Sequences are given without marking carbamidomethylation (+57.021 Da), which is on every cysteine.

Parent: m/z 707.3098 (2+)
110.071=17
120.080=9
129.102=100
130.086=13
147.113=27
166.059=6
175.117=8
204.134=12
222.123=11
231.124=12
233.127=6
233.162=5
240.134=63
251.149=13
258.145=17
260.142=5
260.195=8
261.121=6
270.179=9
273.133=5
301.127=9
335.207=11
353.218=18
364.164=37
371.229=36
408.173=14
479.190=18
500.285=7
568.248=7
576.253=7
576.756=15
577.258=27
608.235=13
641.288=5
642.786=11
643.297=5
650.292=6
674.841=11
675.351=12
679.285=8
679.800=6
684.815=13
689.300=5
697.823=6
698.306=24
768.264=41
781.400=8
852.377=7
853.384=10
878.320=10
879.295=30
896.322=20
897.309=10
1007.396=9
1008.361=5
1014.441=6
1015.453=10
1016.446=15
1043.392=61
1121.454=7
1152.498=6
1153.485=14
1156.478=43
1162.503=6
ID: EKLFQCEDCGK - near certain
Chemical formula: C58H92N16O21S2
Calculated mass: 1412.6064 Da
Explained intensity: 60%
Ion assignments:
m/z 129.10: y1-H2O
m/z 240.13: b2-H2O
m/z 1043.39: y8
m/z 1156.48: y9
m/z 768.26: y6
m/z 364.16: y3
m/z 371.23: b3
m/z 879.30: y7-NH3
m/z 147.11: y1
m/z 698.31: precursor-H2O 2+
m/z 896.32: y7
m/z 479.19: y4
m/z 353.22: b3-H2O
m/z 258.15: b2
m/z 608.24: y5
m/z 130.09: y1-NH3
m/z 204.13: y2
m/z 642.79: y10 2+
m/z 120.08: imm. F
m/z 500.29: b4-H2O

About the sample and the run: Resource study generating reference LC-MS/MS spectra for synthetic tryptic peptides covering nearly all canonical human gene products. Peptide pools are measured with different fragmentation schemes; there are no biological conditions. Sample details: run type: standard. Fragment ions were generated by HCD. Sample: chemically synthesised peptides.